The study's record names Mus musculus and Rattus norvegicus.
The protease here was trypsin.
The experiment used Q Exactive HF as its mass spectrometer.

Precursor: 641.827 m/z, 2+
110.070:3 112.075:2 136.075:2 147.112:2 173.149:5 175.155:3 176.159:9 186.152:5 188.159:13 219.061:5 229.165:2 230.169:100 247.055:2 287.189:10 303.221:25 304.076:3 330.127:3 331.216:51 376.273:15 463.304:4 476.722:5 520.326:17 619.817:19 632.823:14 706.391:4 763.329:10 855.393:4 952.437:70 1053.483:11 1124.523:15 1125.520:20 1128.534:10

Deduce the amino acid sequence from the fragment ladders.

From precursor m/z 641.827 and charge 2+, the neutral mass comes to 1281.639 Da.

y series, read from the C-terminus, starting from water plus a proton (19.018):
y1 376.273: +357.255 = K(+229.16)
y2 463.304: +87.031 = S
y3 520.326: +57.022 = G
y(n) 706.391: +186.065 = perhaps W, or A + D, or E + G (order unknown)
y(n) 855.393: +149.002 = C(+45.99)
y(n) 952.437: +97.044 = P
Mass difference, last y ion to MH+: 330.21 = T with the terminal +229.16

For the b series, read from the N-terminus and start from a proton (1.007):
b1 331.216: +330.209 = T with the terminal +229.16
b(n) 763.329: +432.113 = a gap, left open
Interval from the last b ion to the full peptide (MH+ less H2O): 501.31 = a gap, left open

That gives [TMT6plex]-TPC[Methylthio][186.065]GSK[TMT6plex]; these steps do not settle the rest.

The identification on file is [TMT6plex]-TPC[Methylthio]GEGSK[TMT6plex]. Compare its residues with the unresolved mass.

GE weighs 186.064, for the gap of 186.065.
Whole peptide: calculated 1281.646 Da, measured 1281.639.

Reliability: 99%
Ions assigned: internal-PC[Methylthio]-28 = 219.061; cleaved tag = 230.169; internal-PC[Methylthio] = 247.055; a1 = 303.221; internal-PC[Methylthio]G = 304.076; b1 = 331.216; y1 = 376.273; y2 = 463.304; y7^2 = 476.722; y3 = 520.326; parent-18^2 = 632.823; y5 = 706.391; b5 = 763.329; y6 = 855.393; y7 = 952.437